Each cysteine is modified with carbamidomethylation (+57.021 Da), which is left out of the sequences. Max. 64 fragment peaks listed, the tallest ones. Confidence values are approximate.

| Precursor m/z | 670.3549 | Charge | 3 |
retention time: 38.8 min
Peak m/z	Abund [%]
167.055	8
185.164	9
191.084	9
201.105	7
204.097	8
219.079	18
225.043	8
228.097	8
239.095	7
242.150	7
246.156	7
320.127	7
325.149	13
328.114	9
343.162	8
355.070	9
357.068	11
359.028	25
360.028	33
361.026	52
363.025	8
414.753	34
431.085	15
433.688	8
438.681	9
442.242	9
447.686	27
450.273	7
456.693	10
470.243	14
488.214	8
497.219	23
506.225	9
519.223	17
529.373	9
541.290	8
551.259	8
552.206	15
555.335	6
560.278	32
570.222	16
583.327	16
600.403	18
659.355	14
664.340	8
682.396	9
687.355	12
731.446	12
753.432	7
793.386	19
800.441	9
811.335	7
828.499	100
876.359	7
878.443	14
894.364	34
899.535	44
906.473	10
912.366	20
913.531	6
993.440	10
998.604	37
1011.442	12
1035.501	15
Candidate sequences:
#1 M(+15.99)ATSYPSGTVVAPMAGLLVK (0.99)
Chemical formula: C89H149N21O27S2
Error: +2.8 ppm
Intensity explained: 45%
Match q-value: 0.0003
Measured neutral mass: 2008.043 Da
Marked peaks:
  828.50 y8
  899.54 y9
  998.60 y10
  414.75 y8^2
  894.36 b9-H2O
  219.08 b2
  600.40 y6
  583.33 int PMAGLL
  570.22 b5
  552.21 b5-H2O
  470.24 int PMAGL
  731.45 y7
  1011.44 b10
  993.44 b10-H2O
  191.08 a2
  506.23 b5-CH4SO
  529.37 y5
  343.16 b4-CH4SO
  811.34 b8
  320.13 b3
  450.27 y9^2
  242.15 int AGL

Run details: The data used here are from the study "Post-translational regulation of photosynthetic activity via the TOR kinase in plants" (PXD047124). Sampled organism(s): Nicotiana benthamiana. Experimental condition: material: leaf; treatment: biotin labelling; time: 30 min; extract: streptavidin enrichment of biotinylated proteins. The proteins underwent trypsin digestion. Note that the data were acquired on Q Exactive with HCD fragmentation.